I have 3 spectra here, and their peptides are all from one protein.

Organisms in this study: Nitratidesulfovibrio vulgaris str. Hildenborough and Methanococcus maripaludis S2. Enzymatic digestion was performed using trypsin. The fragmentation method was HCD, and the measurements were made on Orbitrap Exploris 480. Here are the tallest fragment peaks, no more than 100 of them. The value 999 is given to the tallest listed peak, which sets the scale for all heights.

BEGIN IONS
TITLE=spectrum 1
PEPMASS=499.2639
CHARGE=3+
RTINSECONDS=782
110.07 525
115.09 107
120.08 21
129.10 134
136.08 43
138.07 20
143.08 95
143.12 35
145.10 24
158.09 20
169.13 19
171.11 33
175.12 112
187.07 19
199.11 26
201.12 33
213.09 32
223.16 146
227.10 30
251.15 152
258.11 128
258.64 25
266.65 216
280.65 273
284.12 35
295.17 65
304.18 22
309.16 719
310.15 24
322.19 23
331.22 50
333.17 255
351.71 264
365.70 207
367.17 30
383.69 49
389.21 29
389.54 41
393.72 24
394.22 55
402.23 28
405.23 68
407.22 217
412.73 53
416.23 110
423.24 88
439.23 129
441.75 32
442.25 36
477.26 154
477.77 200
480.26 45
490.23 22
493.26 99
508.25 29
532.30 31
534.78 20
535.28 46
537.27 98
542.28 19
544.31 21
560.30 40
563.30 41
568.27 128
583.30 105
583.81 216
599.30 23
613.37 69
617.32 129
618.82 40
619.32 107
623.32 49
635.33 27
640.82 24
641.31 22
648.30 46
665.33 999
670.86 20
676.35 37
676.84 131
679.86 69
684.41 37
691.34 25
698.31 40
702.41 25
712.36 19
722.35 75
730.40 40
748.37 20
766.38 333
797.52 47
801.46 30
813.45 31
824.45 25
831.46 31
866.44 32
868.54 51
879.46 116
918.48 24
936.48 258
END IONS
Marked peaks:
110.07: Imm-H
136.08: Imm-Y
143.12: int. GL-CO
158.09: y(1)-NH3+
171.11: int. GL
175.12: y(1)+
199.11: int. TP
223.16: a(2)+
227.10: int. PE
251.15: b(2)+
280.65: b(5)++
304.18: b(3)-H2O+
309.16: b(6)++
310.15: int. ATH
322.19: b(3)+
333.17: y(5)++
365.70: b(7)++
367.17: int. ATHG
383.69: y(6)++
405.23: b(4)-H2O+
407.22: b(8)-H2O++
416.23: b(8)++
423.24: b(4)+
439.23: y(3)+
493.26: p-H2O+++
532.30: a(5)+
537.27: y(9)++
542.28: b(5)-H2O+
560.30: b(5)+
568.27: y(4)+
599.30: b(6)-H2O+
617.32: b(6)+
623.32: y(11)++
648.30: y(5)-NH3+
665.33: y(5)+
679.86: y(12)++
702.41: a(7)+
730.40: b(7)+
748.37: y(6)-H2O+
766.38: y(6)+
813.45: b(8)-H2O+
831.46: b(8)+
879.46: y(7)+
918.48: y(8)-H2O+
936.48: y(8)+
Best candidate: HLATHGLTPETYR
Probability: 99%

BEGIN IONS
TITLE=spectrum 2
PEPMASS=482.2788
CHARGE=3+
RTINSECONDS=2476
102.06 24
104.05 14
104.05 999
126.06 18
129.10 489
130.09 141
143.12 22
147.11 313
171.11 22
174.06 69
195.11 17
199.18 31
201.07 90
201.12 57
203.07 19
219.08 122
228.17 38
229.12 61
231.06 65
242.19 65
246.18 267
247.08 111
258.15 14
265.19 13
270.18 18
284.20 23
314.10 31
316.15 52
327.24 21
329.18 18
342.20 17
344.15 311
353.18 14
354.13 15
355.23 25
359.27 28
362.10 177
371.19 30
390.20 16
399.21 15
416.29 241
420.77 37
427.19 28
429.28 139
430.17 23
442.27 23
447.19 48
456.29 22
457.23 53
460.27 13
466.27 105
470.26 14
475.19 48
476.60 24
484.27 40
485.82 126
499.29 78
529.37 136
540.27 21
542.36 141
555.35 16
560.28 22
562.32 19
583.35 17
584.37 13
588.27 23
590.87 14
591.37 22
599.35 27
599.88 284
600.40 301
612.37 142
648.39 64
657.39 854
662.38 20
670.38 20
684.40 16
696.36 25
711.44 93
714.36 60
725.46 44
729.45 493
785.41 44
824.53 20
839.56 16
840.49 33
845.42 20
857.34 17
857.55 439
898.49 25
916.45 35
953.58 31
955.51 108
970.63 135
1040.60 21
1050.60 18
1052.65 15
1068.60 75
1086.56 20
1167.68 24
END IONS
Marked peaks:
102.06: Imm-E
104.05: Imm-M
129.10: y(1)-H2O+
130.09: y(1)-NH3+
143.12: int. LG-CO
147.11: y(1)+
171.11: int. LG
201.12: int. DL-CO
203.07: int. DD-CO
219.08: a(2)+
228.17: y(2)-H2O+
229.12: int. DL
231.06: int. DD
242.19: int. LK
246.18: y(2)+
247.08: b(2)+
258.15: int. KE
265.19: y(5)++
270.18: int. GIV
284.20: int. LGI
329.18: int. KEA
342.20: int. DLL
344.15: int. DDL
355.23: int. ALGI
359.27: y(3)+
362.10: b(3)+
371.19: int. EALG
416.29: y(4)+
420.77: y(8)-NH3++
429.28: y(8)++
442.27: int. LKEA
447.19: a(4)+
457.23: int. DDLL
475.19: b(4)+
476.60: p-NH3+++
485.82: y(9)++
529.37: y(5)+
542.36: y(10)++
560.28: a(5)+
588.27: b(5)+
590.87: y(11)-H2O++
599.88: y(11)++
648.39: y(12)-H2O++
657.39: y(12)++
711.44: y(7)-H2O+
729.45: y(7)+
845.42: b(7)+
857.55: y(8)+
916.45: b(8)+
970.63: y(9)+
1086.56: b(10)+
Best candidate: MDDLLKEALGIVK
Probability: 99%

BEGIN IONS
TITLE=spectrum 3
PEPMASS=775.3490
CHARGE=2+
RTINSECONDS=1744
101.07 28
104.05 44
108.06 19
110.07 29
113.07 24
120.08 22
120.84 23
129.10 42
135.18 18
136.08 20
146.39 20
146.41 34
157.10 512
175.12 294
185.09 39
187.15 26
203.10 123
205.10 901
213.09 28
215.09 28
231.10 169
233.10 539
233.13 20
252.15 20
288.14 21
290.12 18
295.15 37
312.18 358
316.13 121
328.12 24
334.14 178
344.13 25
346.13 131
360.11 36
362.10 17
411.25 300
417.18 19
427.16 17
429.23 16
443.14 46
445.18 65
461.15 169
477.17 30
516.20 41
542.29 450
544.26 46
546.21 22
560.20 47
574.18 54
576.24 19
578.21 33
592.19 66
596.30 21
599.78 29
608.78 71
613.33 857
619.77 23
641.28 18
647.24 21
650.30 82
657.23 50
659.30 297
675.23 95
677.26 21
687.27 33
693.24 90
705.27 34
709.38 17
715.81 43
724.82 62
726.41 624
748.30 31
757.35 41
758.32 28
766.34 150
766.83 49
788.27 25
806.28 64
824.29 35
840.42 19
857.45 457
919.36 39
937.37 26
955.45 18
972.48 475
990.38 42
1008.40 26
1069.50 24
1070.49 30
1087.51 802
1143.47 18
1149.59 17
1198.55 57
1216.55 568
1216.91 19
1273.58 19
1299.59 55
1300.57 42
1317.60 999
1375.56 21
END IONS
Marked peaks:
104.05: Imm-M
110.07: Imm-H
175.12: y(1)+
203.10: int. TE-CO
205.10: a(2)+
213.09: int. TE-H2O
215.09: b(2)-H2O+
231.10: int. TE
233.10: b(2)+
295.15: y(2)-NH3+
312.18: y(2)+
316.13: b(3)-H2O+
328.12: int. TED-H2O
334.14: b(3)+
346.13: int. TED
360.11: int. EDD
362.10: int. DDM
411.25: y(3)+
429.23: y(7)++
445.18: b(4)-H2O+
461.15: int. TEDD
477.17: int. MTED
542.29: y(4)+
544.26: y(9)++
560.20: b(5)-H2O+
578.21: b(5)+
596.30: y(5)-NH3+
599.78: y(10)-H2O++
608.78: y(10)++
613.33: y(5)+
650.30: y(11)-H2O++
659.30: y(11)++
675.23: b(6)-H2O+
693.24: b(6)+
709.38: y(6)-NH3+
715.81: y(12)-H2O++
724.82: y(12)++
726.41: y(6)+
766.34: p-H2O++
766.83: p-NH3++
806.28: b(7)-H2O+
824.29: b(7)+
840.42: y(7)-NH3+
857.45: y(7)+
919.36: b(8)-H2O+
937.37: b(8)+
955.45: y(8)-NH3+
972.48: y(8)+
1008.40: b(9)+
1069.50: y(9)-H2O+
1070.49: y(9)-NH3+
1087.51: y(9)+
1198.55: y(10)-H2O+
1216.55: y(10)+
1299.59: y(11)-H2O+
1300.57: y(11)-NH3+
1317.60: y(11)+
Best candidate: TMTEDDMLAMVHR
Probability: 99%

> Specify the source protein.
Transcriptional regulator, putative (DVU_3084, Q726M2, Nitratidesulfovibrio vulgaris).

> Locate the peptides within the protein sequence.
MDDLLKEALGIVK (1-13), TMTEDDMLAMVHR (20-32), HLATHGLTPETYR (82-94).

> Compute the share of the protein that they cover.
39 of 128 residues (30%).